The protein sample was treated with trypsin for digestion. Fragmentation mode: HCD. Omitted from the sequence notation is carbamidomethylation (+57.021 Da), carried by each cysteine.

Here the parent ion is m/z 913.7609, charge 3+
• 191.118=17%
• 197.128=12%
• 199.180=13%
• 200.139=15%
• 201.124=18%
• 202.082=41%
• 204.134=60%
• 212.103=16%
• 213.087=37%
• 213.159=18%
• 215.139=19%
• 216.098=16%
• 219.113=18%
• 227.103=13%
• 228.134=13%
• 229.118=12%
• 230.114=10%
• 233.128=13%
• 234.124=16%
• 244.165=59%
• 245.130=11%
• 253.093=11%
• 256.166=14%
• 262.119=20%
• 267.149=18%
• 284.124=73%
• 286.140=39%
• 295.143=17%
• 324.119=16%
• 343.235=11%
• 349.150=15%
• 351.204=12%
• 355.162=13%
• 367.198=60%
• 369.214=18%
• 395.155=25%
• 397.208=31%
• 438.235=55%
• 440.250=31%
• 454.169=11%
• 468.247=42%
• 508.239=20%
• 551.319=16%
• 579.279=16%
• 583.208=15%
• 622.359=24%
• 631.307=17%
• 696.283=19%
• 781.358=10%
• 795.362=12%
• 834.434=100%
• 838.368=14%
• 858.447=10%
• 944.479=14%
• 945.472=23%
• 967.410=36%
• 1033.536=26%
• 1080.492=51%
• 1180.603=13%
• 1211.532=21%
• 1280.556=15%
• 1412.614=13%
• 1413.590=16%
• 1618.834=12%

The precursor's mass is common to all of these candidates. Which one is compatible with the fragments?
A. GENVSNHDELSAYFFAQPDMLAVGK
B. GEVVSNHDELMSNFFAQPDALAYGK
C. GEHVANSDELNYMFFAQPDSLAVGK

GEVVSNHDELMSNFFAQPDALAYGK (B). Matching b and y ions: 3 for A, 14 for B and 3 for C.

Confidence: confident
Peak assignments: {"204.134": "y2", "367.198": "y3", "438.235": "y4", "551.319": "y5", "622.359": "y6", "834.434": "y8", "1033.536": "y10", "1180.603": "y11", "286.140": "b3", "838.368": "b8", "967.410": "b9", "1080.492": "b10", "1211.532": "b11", "1412.614": "b13", "944.479": "y9-H2O", "945.472": "y9-NH3", "1280.556": "b12-H2O", "256.166": "internal-ALA", "284.124": "internal-PDA", "349.150": "internal-SNF", "397.208": "internal-PDAL", "454.169": "internal-SNHD", "468.247": "internal-PDALA", "631.307": "internal-PDALAY"}